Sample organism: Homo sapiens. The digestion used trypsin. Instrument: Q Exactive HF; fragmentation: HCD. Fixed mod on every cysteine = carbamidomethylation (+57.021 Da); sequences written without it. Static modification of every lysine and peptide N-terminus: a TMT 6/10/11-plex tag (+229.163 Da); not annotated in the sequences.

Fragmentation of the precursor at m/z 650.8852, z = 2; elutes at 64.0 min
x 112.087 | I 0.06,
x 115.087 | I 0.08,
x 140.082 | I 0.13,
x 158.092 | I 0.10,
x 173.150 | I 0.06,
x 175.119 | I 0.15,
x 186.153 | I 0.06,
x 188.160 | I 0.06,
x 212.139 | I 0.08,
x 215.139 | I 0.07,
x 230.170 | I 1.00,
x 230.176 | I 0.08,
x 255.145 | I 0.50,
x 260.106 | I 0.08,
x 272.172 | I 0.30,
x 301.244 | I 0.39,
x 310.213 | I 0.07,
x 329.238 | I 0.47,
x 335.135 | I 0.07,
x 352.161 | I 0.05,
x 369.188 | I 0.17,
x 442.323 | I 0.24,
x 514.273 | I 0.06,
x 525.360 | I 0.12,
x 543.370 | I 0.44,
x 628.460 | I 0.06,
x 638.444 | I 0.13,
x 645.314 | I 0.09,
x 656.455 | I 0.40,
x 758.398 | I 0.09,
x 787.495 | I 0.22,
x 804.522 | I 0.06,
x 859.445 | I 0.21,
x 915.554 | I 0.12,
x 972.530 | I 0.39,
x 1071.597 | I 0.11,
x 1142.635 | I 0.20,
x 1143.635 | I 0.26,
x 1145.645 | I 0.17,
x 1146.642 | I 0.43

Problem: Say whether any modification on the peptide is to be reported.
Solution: None to report.

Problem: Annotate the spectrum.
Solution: 112.09 immonium R-NH3; 158.09 y1-NH3; 175.12 y1; 215.14 int. IT; 230.17 whole tag; 255.15 y2-NH3; 260.11 int. MQ; 272.17 y2; 301.24 a1; 329.24 b1; 369.19 y3-NH3; 442.32 b2; 514.27 y4; 525.36 b3-H2O; 543.37 b3; 628.46 a4; 638.44 b4-H2O; 645.31 y5; 656.46 b4; 758.40 y6; 787.50 b5; 859.45 y7; 915.55 b6; 972.53 y8

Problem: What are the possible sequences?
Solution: VITIMQNPR (confidence 99%)

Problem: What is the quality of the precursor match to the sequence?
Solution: Theoretical m/z = 650.8841, thus error = +1.7 ppm.